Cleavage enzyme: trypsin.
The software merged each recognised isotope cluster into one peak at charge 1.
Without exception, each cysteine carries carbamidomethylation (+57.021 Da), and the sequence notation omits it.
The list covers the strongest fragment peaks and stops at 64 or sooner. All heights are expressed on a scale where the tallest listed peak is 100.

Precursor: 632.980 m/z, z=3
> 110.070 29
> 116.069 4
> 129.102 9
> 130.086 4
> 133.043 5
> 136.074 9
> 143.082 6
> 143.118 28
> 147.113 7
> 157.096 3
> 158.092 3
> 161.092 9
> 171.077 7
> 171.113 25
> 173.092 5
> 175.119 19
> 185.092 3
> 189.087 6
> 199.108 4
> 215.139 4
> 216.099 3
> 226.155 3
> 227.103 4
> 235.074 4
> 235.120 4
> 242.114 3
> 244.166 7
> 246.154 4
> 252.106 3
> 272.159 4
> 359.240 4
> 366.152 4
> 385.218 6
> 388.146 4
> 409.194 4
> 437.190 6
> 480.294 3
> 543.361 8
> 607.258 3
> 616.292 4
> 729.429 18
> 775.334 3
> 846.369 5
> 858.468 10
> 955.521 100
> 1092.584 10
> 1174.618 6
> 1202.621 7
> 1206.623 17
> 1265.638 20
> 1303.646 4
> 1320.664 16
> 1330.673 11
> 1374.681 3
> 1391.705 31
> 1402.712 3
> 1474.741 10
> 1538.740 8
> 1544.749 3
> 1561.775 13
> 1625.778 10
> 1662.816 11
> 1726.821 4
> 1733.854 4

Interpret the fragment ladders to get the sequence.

The precursor m/z of 632.980 at charge 3+ translates to a neutral mass of 1895.918 Da.

y ladder from the C-terminus, baseline water + proton = 19.018:
y1 175.119: +156.101 = R
y2 246.154: +71.035 = A
y3 359.240: +113.086 = L/I
y5 543.361: +184.121 = a mass that would fit A + L/I
y(n) 729.429: +186.068 = a mass that would fit W, or A + D, or E + G
y(n) 858.468: +129.039 = E
y(n) 955.521: +97.053 = P
y(n) 1092.584: +137.063 = H
y(n) 1206.623: +114.039 = maybe N, or G + G
y(n) 1320.664: +114.041 = N
y(n) 1391.705: +71.041 = A
y(n) 1538.740: +147.035 = M(+15.99)
y(n) 1625.778: +87.038 = S
y(n) 1726.821: +101.043 = T
MH+ - last y ion: 170.10 = a mass that would fit A + V, or G + L/I

Here is the b series, read from the N-terminus and starting from a proton (1.007):
b2 171.113: +170.106 = a mass that would fit A + V, or G + L/I
b3 272.159: +101.046 = T

Result: {170.106}TSM[+15.9949]AN{114.039}HPE{186.068}{184.121}LAR, incomplete where a mass is shown. Leu and Ile weigh the same, so both are written L.

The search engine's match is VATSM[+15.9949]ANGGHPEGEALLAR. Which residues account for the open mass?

170.106 Da is VA, whose residues add up to 170.106.
114.039 Da is GG, whose residues add up to 114.043.
186.068 Da is GE, whose residues add up to 186.064.
184.121 Da is AL, whose residues add up to 184.121.
Its calculated mass is 1895.916 Da, and the precursor gives 1895.918.

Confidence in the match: 0.99
Annotation: 110.07 Imm-H, 143.12 a2, 158.09 y1-NH3, 161.09 internal TS-CO, 171.08 internal TS-H2O, 171.11 b2, 173.09 internal AT, 175.12 y1, 189.09 internal TS, 199.11 internal PE-CO, 227.10 internal PE, 235.07 internal SM[+15.9949], 235.12 internal HP, 244.17 a3, 246.15 y2, 272.16 b3, 359.24 y3, 366.15 internal NGGH, 543.36 y5, 729.43 y7, 858.47 y8, 955.52 y9, 1092.58 y10, 1206.62 y12, 1303.65 y13-NH3, 1320.66 y13, 1374.68 y14-NH3, 1391.71 y14, 1474.74 y15-CH4SO, 1538.74 y15, 1561.78 y16-CH4SO, 1625.78 y16, 1662.82 y17-CH4SO, 1726.82 y17, 1733.85 y18-CH4SO